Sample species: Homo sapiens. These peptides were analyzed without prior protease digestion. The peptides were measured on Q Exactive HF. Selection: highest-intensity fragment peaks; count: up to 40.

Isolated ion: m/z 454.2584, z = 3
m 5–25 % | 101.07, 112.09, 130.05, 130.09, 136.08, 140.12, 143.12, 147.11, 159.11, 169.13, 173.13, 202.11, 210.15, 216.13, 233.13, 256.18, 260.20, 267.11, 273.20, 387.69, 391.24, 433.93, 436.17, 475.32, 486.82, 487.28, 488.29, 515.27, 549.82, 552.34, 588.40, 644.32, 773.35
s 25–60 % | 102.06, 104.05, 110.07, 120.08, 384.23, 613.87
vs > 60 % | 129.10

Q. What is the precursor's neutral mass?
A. (m/z − 1.00728) × 3 = 1359.753 Da.

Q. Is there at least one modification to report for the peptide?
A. No, none.

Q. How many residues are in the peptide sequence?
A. 11 residues.

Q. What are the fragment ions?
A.
y(1)-H2O+ 129.10
b(3)+ 384.23
immonium E 102.06
immonium M 104.05
y(1)+ 147.11
b(5)+ 644.32
b(4)+ 515.27
y(4)+ 475.32
y(1)-NH3+ 130.09
b(6)+ 773.35
y(2)+ 260.20
immonium Q 101.07
b(2)+ 256.18
y(5)+ 588.40
a(4)+ 487.28
immonium R-NH3 112.09

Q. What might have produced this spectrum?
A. {"RVQMEELSKLK": "firm"}

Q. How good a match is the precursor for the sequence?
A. Taking 454.2588 as the calculated m/z, the error equals -0.8 ppm.